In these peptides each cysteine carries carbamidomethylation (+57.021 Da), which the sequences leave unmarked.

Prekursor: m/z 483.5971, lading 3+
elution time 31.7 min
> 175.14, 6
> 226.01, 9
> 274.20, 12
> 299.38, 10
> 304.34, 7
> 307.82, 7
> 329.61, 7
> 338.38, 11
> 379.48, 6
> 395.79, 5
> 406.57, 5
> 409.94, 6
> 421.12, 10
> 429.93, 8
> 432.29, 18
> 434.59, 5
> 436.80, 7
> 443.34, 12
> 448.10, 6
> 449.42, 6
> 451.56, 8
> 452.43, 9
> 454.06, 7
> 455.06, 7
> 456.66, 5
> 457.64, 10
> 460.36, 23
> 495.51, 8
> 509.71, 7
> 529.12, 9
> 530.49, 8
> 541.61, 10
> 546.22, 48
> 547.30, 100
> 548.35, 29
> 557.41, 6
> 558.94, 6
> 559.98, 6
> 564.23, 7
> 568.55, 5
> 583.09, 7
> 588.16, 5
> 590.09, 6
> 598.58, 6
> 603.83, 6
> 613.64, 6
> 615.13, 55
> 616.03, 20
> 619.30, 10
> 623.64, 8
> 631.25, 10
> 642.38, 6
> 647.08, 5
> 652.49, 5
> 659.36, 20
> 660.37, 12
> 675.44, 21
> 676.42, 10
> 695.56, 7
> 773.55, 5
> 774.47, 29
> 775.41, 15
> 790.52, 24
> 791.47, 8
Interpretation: RFQNIDKSWVR
Assignment confidence: very high
Elemental formula: C65H101N21O17
Error: +0.7 ppm
Source protein: Dynein axonemal heavy chain 8 (DNAH8, A0A8V0ZII5)
Taxon: Gallus gallus
Measured neutral mass: 1447.769 Da
Explained peaks:
> 175.14, 6 (y1)
> 226.01, 9 (y5^3)
> 274.20, 12 (y2)
> 299.38, 10 (unassigned)
> 304.34, 7 (b2)
> 307.82, 7 (unassigned)
> 329.61, 7 (unassigned)
> 338.38, 11 (y5^2)
> 379.48, 6 (unassigned)
> 395.79, 5 (y6^2)
> 406.57, 5 (unassigned)
> 409.94, 6 (unassigned)
> 421.12, 10 (unassigned)
> 429.93, 8 (unassigned)
> 432.29, 18 (b3)
> 434.59, 5 (unassigned)
> 436.80, 7 (unassigned)
> 443.34, 12 (unassigned)
> 448.10, 6 (unassigned)
> 449.42, 6 (unassigned)
> 451.56, 8 (unassigned)
> 452.43, 9 (y7^2)
> 454.06, 7 (unassigned)
> 455.06, 7 (unassigned)
> 456.66, 5 (unassigned)
> 457.64, 10 (unassigned)
> 460.36, 23 (y3)
> 495.51, 8 (unassigned)
> 509.71, 7 (unassigned)
> 529.12, 9 (unassigned)
> 530.49, 8 (unassigned)
> 541.61, 10 (unassigned)
> 546.22, 48 (b4)
> 547.30, 100 (y4)
> 548.35, 29 (y4 iso1)
> 557.41, 6 (unassigned)
> 558.94, 6 (unassigned)
> 559.98, 6 (unassigned)
> 564.23, 7 (unassigned)
> 568.55, 5 (unassigned)
> 583.09, 7 (unassigned)
> 588.16, 5 (unassigned)
> 590.09, 6 (unassigned)
> 598.58, 6 (unassigned)
> 603.83, 6 (unassigned)
> 613.64, 6 (unassigned)
> 615.13, 55 (unassigned)
> 616.03, 20 (unassigned)
> 619.30, 10 (unassigned)
> 623.64, 8 (unassigned)
> 631.25, 10 (unassigned)
> 642.38, 6 (unassigned)
> 647.08, 5 (y10^2)
> 652.49, 5 (unassigned)
> 659.36, 20 (b5)
> 660.37, 12 (unassigned)
> 675.44, 21 (y5)
> 676.42, 10 (y5 iso1)
> 695.56, 7 (unassigned)
> 773.55, 5 (unassigned)
> 774.47, 29 (b6)
> 775.41, 15 (b6 iso1)
> 790.52, 24 (y6)
> 791.47, 8 (y6 iso1)

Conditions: The sample under study is from Gallus gallus. Recorded for this sample: material: spermatozoa. Cleavage enzyme: trypsin. MS used: LTQ Orbitrap Velos. The fragment scans are low resolution (about ±0.5 m/z).